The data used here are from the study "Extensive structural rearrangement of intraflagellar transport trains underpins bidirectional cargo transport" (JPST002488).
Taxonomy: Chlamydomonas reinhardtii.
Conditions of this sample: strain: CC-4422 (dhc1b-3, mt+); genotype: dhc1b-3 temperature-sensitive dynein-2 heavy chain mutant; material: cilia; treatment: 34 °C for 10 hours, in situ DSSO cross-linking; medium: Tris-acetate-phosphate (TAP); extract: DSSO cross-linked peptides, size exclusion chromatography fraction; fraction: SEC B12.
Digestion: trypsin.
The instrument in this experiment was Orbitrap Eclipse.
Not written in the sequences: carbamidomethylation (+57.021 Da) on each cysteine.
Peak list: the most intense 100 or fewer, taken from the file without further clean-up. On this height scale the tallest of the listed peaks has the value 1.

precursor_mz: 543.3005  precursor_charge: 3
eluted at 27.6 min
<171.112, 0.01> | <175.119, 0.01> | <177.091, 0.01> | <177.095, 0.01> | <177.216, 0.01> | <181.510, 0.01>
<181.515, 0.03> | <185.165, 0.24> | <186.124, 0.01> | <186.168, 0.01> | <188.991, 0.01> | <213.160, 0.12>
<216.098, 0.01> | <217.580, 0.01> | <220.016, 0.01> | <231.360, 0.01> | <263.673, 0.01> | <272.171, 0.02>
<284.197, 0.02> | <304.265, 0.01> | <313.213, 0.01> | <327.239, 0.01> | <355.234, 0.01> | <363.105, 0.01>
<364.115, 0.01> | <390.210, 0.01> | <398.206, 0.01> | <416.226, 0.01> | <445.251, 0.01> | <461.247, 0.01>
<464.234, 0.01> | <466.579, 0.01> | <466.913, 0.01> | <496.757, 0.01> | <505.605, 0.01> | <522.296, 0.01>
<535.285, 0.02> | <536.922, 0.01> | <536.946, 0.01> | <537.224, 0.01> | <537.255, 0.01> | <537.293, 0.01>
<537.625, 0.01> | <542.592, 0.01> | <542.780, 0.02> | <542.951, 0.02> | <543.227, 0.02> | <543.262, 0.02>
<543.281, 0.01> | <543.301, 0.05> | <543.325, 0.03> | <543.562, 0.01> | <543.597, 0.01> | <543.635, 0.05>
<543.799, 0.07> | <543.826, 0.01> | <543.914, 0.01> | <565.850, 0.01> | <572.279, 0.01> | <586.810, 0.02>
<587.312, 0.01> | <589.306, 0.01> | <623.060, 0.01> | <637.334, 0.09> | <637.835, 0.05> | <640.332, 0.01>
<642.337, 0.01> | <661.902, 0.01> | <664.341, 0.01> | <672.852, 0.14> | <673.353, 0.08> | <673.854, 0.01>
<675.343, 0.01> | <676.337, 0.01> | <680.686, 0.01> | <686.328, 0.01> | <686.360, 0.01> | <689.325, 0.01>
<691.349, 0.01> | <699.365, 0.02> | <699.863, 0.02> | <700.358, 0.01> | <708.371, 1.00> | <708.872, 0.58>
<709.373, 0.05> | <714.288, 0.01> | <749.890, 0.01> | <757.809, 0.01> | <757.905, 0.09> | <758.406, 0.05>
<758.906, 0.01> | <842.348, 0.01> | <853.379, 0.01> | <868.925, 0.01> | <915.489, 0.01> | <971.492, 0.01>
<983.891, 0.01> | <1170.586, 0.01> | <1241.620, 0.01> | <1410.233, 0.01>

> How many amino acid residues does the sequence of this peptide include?
Number of residues: 15.

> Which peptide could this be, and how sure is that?
  LVAATNNIRTEAQAR	0.99

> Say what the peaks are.
171.11 [internal VA], 175.12 [y1], 185.17 [a2], 186.17 [a2 M+1], 213.16 [b2], 216.10 [internal TN], 284.20 [b3], 327.24 [a4], 355.23 [b4], 416.23 [y7 2+], 445.25 [y4], 505.61 [y14 3+], 537.29 [parent-H2O 3+], 537.63 [parent-H2O 3+ M+1], 543.30 [parent 3+], 586.81 [y10 2+], 587.31 [y10 2+ M+1], 637.33 [y11 2+], 637.84 [y11 2+ M+1], 664.34 [y12-NH3 2+], 672.85 [y12 2+], 673.35 [y12 2+ M+1], 673.85 [y12 2+ M+2], 675.34 [y6], 699.37 [y13-H2O 2+], 699.86 [y13-H2O 2+ M+1], 700.36 [y13-H2O 2+ M+2], 708.37 [y13 2+], 708.87 [y13 2+ M+1], 709.37 [y13 2+ M+2], 757.91 [y14 2+], 758.41 [y14 2+ M+1], 758.91 [y14 2+ M+2]